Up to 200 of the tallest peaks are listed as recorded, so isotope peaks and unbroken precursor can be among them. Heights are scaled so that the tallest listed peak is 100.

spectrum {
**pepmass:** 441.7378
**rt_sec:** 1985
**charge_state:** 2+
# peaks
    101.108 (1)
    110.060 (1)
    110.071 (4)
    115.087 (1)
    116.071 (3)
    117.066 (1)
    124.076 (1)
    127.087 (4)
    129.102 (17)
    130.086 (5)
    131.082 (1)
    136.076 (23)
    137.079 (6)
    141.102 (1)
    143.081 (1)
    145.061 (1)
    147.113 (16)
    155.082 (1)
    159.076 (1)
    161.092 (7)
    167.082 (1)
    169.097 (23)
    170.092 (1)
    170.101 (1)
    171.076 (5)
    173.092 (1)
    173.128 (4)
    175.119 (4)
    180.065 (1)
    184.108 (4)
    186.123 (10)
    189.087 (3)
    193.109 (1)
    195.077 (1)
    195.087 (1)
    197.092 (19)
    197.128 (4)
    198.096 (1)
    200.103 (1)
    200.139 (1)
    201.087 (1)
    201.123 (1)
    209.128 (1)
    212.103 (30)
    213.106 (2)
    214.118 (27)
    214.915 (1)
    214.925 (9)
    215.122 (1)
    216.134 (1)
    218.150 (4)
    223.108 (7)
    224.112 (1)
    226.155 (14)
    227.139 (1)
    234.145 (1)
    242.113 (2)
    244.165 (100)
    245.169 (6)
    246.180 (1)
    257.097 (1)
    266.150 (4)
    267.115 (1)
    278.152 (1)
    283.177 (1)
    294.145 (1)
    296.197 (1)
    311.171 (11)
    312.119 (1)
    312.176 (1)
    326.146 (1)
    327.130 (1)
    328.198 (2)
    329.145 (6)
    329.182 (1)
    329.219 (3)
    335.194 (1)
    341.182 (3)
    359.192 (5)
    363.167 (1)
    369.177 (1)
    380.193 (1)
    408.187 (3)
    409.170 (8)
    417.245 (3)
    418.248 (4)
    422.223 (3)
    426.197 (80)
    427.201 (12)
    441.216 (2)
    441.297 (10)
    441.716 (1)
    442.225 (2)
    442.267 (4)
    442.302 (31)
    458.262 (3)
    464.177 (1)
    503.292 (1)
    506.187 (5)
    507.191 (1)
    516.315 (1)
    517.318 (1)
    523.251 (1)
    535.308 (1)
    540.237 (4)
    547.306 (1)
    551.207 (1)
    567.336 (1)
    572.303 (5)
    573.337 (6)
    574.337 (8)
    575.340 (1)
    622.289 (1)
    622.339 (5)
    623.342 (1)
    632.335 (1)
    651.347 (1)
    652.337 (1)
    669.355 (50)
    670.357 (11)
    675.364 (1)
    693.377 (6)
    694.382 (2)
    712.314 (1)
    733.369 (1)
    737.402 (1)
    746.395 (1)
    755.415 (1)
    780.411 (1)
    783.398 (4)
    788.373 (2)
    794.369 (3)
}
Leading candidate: VNPNVDPK
How sure: 0.99
Other contenders: nothing close
PTMs: none; Elemental formula: C38H63N11O13; Theoretical neutral mass: 881.4607 Da; Intensity explained: 61%
Explained peaks:
244.165  y2
426.197  internal PNVD
669.355  y6
212.103  internal NP
214.118  b2
197.092  b2-NH3
129.102  y1-H2O
147.113  y1
226.155  y2-H2O
427.201  internal PNVD M+1
311.171  b3
670.357  y6 M+1
186.123  a2
329.145  internal NVD
245.169  y2 M+1
359.192  y3
572.303  y5
130.086  y1-NH3
783.398  y7
184.108  internal NP-CO
458.262  y4
408.187  b4-NH3
341.182  y3-H2O
213.106  internal NP M+1
312.176  b3 M+1
294.145  b3-NH3
227.139  y2-NH3
651.347  y6-H2O
198.096  b2-NH3 M+1
326.146  internal NPN
283.177  a3
523.251  internal PNVDP
215.122  b2 M+1
101.108  imm(K)

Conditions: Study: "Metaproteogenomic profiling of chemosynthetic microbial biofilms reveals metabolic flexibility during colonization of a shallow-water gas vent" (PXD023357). Digested with trypsin.